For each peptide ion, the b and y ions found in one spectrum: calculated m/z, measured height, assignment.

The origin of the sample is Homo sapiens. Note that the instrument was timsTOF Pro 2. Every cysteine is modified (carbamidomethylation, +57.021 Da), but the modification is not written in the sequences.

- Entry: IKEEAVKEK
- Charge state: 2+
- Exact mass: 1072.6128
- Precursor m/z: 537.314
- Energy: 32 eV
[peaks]
moz=276.155, intensity=48.8, annotation=y2
moz=404.250, intensity=79.1, annotation=y3
moz=571.309, intensity=100.0, annotation=b5
moz=574.356, intensity=51.2, annotation=y5
moz=703.398, intensity=55.8, annotation=y6
moz=832.441, intensity=51.2, annotation=y7
//

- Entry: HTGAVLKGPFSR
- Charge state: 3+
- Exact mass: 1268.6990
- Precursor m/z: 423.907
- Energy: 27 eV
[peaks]
moz=239.114, intensity=18.8, annotation=b2
moz=253.640, intensity=58.3, annotation=y4++
moz=296.135, intensity=5.9, annotation=b3
moz=346.198, intensity=31.8, annotation=y6++
moz=367.172, intensity=19.4, annotation=b4
moz=409.219, intensity=22.9, annotation=y3
moz=466.241, intensity=6.5, annotation=b5
moz=506.272, intensity=64.7, annotation=y4
moz=563.294, intensity=100.0, annotation=y5
moz=566.827, intensity=25.9, annotation=y11++
moz=579.325, intensity=25.3, annotation=b6
moz=691.389, intensity=38.2, annotation=y6
moz=804.473, intensity=17.7, annotation=y7
//

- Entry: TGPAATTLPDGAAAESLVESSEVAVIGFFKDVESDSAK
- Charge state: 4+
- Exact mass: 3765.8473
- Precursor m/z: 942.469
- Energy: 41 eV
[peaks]
moz=398.203, intensity=28.3, annotation=b5
moz=499.251, intensity=13.6, annotation=b6
moz=563.275, intensity=100.0, annotation=y10++
moz=600.299, intensity=20.7, annotation=b7
moz=636.284, intensity=6.5, annotation=y6
moz=713.383, intensity=18.5, annotation=b8
moz=735.352, intensity=19.6, annotation=y7
moz=771.396, intensity=40.2, annotation=y14++
moz=850.379, intensity=6.5, annotation=y8
moz=920.970, intensity=32.1, annotation=y17++
moz=925.463, intensity=28.8, annotation=b10
moz=964.486, intensity=36.4, annotation=y18++
moz=1008.002, intensity=23.4, annotation=y19++
moz=1053.521, intensity=8.2, annotation=b12
moz=1072.523, intensity=13.0, annotation=y20++
moz=1122.057, intensity=23.9, annotation=y21++
moz=1124.558, intensity=40.2, annotation=b13
moz=1125.542, intensity=11.4, annotation=y10
moz=1178.600, intensity=12.0, annotation=y22++
moz=1272.611, intensity=16.8, annotation=y11
moz=1286.637, intensity=26.1, annotation=y24++
moz=1324.638, intensity=19.0, annotation=b15
moz=1329.632, intensity=13.0, annotation=y12
moz=1411.670, intensity=14.1, annotation=b16
moz=1479.217, intensity=5.4, annotation=y29++
moz=1541.785, intensity=25.5, annotation=y14
//

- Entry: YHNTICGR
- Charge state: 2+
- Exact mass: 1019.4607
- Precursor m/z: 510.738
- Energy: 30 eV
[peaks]
moz=301.130, intensity=75.5, annotation=b2
moz=392.171, intensity=46.0, annotation=y3
moz=505.255, intensity=46.8, annotation=y4
moz=516.220, intensity=37.4, annotation=b4
moz=606.303, intensity=49.6, annotation=y5
moz=720.346, intensity=100.0, annotation=y6
//

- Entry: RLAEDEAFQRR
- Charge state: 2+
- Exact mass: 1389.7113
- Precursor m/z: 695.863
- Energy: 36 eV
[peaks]
moz=270.192, intensity=61.1, annotation=b2
moz=585.299, intensity=22.2, annotation=b5
moz=677.384, intensity=66.7, annotation=y5
moz=806.427, intensity=62.9, annotation=y6
moz=1121.533, intensity=20.4, annotation=y9
moz=1216.607, intensity=100.0, annotation=b10
moz=1234.617, intensity=79.6, annotation=y10
//

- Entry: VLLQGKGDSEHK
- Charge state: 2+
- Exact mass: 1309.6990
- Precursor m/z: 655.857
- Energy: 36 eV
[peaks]
moz=213.160, intensity=24.0, annotation=b2
moz=284.172, intensity=22.7, annotation=y2
moz=326.244, intensity=13.9, annotation=b3
moz=413.214, intensity=17.7, annotation=y3
moz=454.302, intensity=32.8, annotation=b4
moz=500.246, intensity=59.2, annotation=y4
moz=511.324, intensity=22.3, annotation=b5
moz=615.273, intensity=11.3, annotation=y5
moz=639.419, intensity=24.0, annotation=b6
moz=672.295, intensity=100.0, annotation=y6
moz=696.440, intensity=19.3, annotation=b7
moz=800.390, intensity=33.2, annotation=y7
moz=811.467, intensity=10.9, annotation=b8
moz=857.411, intensity=74.8, annotation=y8
moz=898.499, intensity=20.2, annotation=b9
moz=985.470, intensity=27.3, annotation=y9
moz=1027.542, intensity=27.3, annotation=b10
moz=1098.554, intensity=27.7, annotation=y10
moz=1164.601, intensity=4.2, annotation=b11
moz=1211.638, intensity=4.6, annotation=y11
//

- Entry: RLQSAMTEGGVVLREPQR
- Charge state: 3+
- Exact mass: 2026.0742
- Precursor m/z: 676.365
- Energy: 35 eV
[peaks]
moz=394.708, intensity=63.3, annotation=b7++
moz=400.230, intensity=24.5, annotation=y3
moz=485.283, intensity=65.3, annotation=b4
moz=516.251, intensity=11.2, annotation=b10++
moz=527.312, intensity=100.0, annotation=y9++
moz=529.273, intensity=24.5, annotation=y4
moz=555.823, intensity=59.2, annotation=y10++
moz=556.320, intensity=69.4, annotation=b5
moz=565.785, intensity=32.6, annotation=b11++
moz=670.868, intensity=15.3, annotation=y12++
moz=687.361, intensity=11.2, annotation=b6
moz=749.912, intensity=56.1, annotation=b14++
moz=788.408, intensity=23.5, annotation=b7
moz=814.433, intensity=44.9, annotation=b15++
moz=815.422, intensity=53.1, annotation=y15++
moz=879.452, intensity=10.2, annotation=y16++
moz=897.526, intensity=10.2, annotation=y7
moz=917.451, intensity=13.3, annotation=b8
moz=926.989, intensity=11.2, annotation=b17++
moz=1031.494, intensity=23.5, annotation=b10
//

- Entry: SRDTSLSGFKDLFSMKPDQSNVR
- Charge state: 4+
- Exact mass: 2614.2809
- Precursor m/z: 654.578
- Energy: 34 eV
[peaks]
moz=359.167, intensity=39.1, annotation=b3
moz=408.204, intensity=40.6, annotation=y7++
moz=475.262, intensity=54.7, annotation=y4
moz=597.791, intensity=15.6, annotation=b11++
moz=603.321, intensity=35.9, annotation=y5
moz=654.333, intensity=54.7, annotation=b12++
moz=654.822, intensity=40.6, annotation=y11++
moz=660.331, intensity=32.8, annotation=b6
moz=718.348, intensity=70.3, annotation=y6
moz=747.363, intensity=57.8, annotation=b7
moz=768.877, intensity=59.4, annotation=y13++
moz=804.385, intensity=15.6, annotation=b8
moz=815.401, intensity=37.5, annotation=y7
moz=943.496, intensity=100.0, annotation=y8
//

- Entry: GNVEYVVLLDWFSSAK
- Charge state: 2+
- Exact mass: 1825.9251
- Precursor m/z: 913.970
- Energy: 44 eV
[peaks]
moz=271.140, intensity=46.4, annotation=b3
moz=305.182, intensity=11.9, annotation=y3
moz=392.214, intensity=52.4, annotation=y4
moz=400.183, intensity=100.0, annotation=b4
moz=539.282, intensity=44.0, annotation=y5
moz=563.246, intensity=41.7, annotation=b5
moz=662.314, intensity=48.8, annotation=b6
moz=725.362, intensity=40.5, annotation=y6
moz=761.383, intensity=89.3, annotation=b7
moz=840.389, intensity=51.2, annotation=y7
moz=953.473, intensity=15.5, annotation=y8
moz=1066.557, intensity=79.8, annotation=y9
moz=1165.625, intensity=63.1, annotation=y10
moz=1264.694, intensity=52.4, annotation=y11
moz=1427.757, intensity=27.4, annotation=y12
moz=1556.800, intensity=28.6, annotation=y13
//

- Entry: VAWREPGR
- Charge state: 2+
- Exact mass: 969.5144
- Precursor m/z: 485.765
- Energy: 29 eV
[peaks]
moz=329.193, intensity=100.0, annotation=y3
moz=458.236, intensity=30.8, annotation=y4
moz=513.293, intensity=68.1, annotation=b4
moz=614.337, intensity=80.2, annotation=y5
moz=642.336, intensity=76.9, annotation=b5
moz=796.410, intensity=78.0, annotation=b7
//

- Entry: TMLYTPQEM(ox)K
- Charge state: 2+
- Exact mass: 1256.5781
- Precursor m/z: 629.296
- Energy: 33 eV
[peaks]
moz=346.180, intensity=39.7, annotation=b3
moz=423.191, intensity=74.6, annotation=y3
moz=509.243, intensity=81.0, annotation=b4
moz=648.302, intensity=100.0, annotation=y5
moz=749.350, intensity=84.1, annotation=y6
moz=912.413, intensity=65.1, annotation=y7
moz=1025.497, intensity=54.0, annotation=y8
//